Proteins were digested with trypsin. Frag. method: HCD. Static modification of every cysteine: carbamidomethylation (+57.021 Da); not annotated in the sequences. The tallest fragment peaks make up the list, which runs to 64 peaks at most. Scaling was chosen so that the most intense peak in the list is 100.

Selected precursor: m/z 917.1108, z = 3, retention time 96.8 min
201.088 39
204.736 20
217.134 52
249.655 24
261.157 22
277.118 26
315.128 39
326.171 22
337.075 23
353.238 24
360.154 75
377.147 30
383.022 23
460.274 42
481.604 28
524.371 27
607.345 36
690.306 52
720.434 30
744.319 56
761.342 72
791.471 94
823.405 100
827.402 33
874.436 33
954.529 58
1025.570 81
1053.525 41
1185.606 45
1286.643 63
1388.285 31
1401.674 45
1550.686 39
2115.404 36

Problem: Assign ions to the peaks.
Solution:
  460.274 y4
  607.345 y5 +F
  720.434 y6 +L
  791.471 y7 +A
  954.529 y8 +Y
  1025.570 y9 +A
  1185.606 y10 +C
  1286.643 y11 +T
  1401.674 y12 +D
  823.405 y14++ +PF
  201.088 b2 +AE
  315.128 b3 +N
  690.306 b6 +FDL
  761.342 b7 +A
  874.436 b8 +I
  744.319 b7-NH3
  277.118 internal-FE
  360.154 internal-PFD
  377.147 internal-NFD

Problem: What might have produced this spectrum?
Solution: AENFDLAITEPFDTCAYALFEAIK
P(correct): 99%

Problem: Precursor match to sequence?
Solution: Calculation gives m/z 917.1070, hence an error of +4.1 ppm.